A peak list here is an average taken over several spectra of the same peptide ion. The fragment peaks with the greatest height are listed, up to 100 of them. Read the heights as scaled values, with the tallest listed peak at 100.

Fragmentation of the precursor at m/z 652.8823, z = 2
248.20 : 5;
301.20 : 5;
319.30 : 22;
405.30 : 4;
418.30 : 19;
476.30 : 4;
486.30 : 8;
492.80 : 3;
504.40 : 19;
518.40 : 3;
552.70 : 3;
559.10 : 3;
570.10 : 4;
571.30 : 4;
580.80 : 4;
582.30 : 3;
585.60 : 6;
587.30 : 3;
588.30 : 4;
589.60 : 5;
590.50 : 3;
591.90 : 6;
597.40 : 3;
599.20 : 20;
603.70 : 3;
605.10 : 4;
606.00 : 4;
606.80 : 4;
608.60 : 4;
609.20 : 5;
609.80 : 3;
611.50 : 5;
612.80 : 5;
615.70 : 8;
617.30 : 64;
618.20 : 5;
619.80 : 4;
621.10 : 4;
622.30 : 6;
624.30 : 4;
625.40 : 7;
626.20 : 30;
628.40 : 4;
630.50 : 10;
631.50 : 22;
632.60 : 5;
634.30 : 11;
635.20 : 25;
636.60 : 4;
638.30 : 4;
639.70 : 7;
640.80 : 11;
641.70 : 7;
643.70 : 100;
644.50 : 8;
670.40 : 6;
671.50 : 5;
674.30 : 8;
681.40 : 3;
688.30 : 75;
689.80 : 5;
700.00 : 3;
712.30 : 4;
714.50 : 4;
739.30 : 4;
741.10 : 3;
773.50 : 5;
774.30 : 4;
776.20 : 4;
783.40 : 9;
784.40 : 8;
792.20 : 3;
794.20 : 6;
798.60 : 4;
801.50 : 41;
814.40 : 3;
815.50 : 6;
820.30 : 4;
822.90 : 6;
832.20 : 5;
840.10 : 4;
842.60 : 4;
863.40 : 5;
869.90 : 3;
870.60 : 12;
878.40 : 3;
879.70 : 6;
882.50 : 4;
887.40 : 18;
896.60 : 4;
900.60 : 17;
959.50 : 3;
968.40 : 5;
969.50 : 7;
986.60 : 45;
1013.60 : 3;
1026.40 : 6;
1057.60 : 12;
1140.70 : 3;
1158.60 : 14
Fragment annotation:
248.20 → y2 +TK
319.30 → y3 +A
418.30 → y4 +V
631.50 → y6 +NV
688.30 → y7 +G
801.50 → y8 +L
900.60 → y9 +V
1013.60 → y10 +L
405.30 → b4
504.40 → b5 +V
617.30 → b6 +L
674.30 → b7 +G
887.40 → b9 +NV
986.60 → b10 +V
1057.60 → b11 +A
1158.60 → b12 +T
301.20 → y3-18
670.40 → y7-18
783.40 → y8-18
486.30 → b5-18
599.20 → b6-18
870.60 → b9-17
1140.70 → b12-18
476.30 → a5
643.70 → parent-18(2+)
618.20 → b6 isotope
632.60 → y6 isotope
Peptide call: GSFLVLGNVVATK
Assignment confidence: near certain
Mods: none
Formula: C60H101N15O17
Calculated mass: 1303.7500 Da
Matched intensity: 59%
Protein match: Diphthine--ammonia ligase (mug71, Q9USQ7)
Residues: 305-317
Residues the ladder does not order: G1-F3, N8-V9

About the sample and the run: Source organism: Schizosaccharomyces pombe. Fragmentation | CID. Fragments were measured at unit resolution, so match them within 0.5 m/z.